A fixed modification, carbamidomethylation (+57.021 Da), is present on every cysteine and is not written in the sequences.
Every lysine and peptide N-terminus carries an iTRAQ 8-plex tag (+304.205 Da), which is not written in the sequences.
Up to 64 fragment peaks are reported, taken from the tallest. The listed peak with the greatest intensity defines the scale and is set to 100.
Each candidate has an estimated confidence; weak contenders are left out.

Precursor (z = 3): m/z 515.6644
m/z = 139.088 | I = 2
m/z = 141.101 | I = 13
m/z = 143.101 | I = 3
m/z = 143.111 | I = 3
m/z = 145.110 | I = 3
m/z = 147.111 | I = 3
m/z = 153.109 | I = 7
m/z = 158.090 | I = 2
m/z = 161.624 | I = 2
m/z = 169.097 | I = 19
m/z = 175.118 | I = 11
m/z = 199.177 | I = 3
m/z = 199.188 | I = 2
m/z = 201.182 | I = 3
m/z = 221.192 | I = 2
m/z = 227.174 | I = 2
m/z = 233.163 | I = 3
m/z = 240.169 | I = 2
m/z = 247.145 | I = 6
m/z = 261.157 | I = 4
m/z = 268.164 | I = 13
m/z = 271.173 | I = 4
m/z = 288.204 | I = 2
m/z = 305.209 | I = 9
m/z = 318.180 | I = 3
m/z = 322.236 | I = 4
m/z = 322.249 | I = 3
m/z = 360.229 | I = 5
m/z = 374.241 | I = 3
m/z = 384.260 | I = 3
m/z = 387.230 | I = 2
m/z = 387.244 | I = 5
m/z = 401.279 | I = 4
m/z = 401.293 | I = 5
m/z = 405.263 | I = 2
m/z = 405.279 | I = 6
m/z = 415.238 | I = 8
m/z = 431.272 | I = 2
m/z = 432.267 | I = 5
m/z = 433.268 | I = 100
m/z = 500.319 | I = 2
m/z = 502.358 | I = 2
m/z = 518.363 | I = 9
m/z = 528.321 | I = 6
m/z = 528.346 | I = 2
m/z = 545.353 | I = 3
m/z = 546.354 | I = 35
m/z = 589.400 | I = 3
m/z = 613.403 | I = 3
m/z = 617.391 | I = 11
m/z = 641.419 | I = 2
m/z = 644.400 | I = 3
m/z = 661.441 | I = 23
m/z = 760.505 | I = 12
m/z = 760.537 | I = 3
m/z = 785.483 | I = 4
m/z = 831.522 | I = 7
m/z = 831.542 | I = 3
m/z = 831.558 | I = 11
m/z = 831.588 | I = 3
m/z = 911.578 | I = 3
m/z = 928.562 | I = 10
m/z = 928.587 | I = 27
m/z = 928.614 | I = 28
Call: QLAPAVFLLLR
ID confidence: confident, 99%
Runners-up: -
Molecular formula: C67[13C]7H125N18[15N]O16 | Mass error: -2.8 ppm | Share of listed intensity explained: 70% | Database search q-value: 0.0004 | From protein: Ring finger protein 213 (RNF213, A0ABI7Z923) | Protein positions: 4639-4649 | Protein's organism: Felis catus | Measured neutral mass: 1543.971 Da
Peak annotations: 433.27 is b_1, 546.35 is b_2, 928.59 is y_8, 661.44 is y_5, 169.10 is int. AP, 141.10 is int. AP-CO, 268.16 is int. PAV, 760.51 is y_6, 175.12 is y_1, 617.39 is b_3, 305.21 is intact tag, 518.36 is a_2, 405.28 is a_1, 247.15 is int. VF, 360.23 is int. VFL, 401.29 is y_3, 261.16 is int. FL, 271.17 is y_2-NH3, 785.48 is b_5, 831.54 is y_7, 233.16 is int. FL-CO, 384.26 is y_3-NH3, 318.18 is int. AVF, 374.24 is int. FLL, 589.40 is a_3, 911.58 is y_8-NH3, 500.32 is y_9^2, 158.09 is y_1-NH3, 227.17 is int. LL, 288.20 is y_2, 528.35 is b_2-H2O

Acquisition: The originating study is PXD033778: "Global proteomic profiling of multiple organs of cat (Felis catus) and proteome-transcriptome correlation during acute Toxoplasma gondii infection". The sample was taken from Felis catus. Experimental condition: time: 7 days post-infection. Proteins were digested with trypsin. MS used: TripleTOF 5600.